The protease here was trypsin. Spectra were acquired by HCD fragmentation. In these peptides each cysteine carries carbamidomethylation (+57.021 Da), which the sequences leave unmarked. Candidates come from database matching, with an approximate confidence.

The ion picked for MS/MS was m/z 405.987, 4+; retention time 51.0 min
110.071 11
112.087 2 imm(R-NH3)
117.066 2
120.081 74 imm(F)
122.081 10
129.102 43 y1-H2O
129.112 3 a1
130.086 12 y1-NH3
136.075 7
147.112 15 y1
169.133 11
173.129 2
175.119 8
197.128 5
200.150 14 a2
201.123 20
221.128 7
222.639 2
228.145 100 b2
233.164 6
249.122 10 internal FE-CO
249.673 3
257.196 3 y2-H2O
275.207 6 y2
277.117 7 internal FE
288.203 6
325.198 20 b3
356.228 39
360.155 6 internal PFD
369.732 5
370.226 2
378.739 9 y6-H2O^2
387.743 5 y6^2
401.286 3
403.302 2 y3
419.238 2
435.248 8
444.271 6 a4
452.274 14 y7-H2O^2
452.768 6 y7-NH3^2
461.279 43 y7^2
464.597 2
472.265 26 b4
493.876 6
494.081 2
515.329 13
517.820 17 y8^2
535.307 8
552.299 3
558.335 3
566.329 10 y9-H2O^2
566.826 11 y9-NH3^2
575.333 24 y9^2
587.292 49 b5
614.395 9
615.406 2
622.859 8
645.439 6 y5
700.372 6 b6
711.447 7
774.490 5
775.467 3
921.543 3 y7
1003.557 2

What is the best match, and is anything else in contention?
RAPFDLFENKKKK
Estimated probability: 0.99

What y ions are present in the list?
y1, y2, y3, y5, y6, y7, y8 and y9.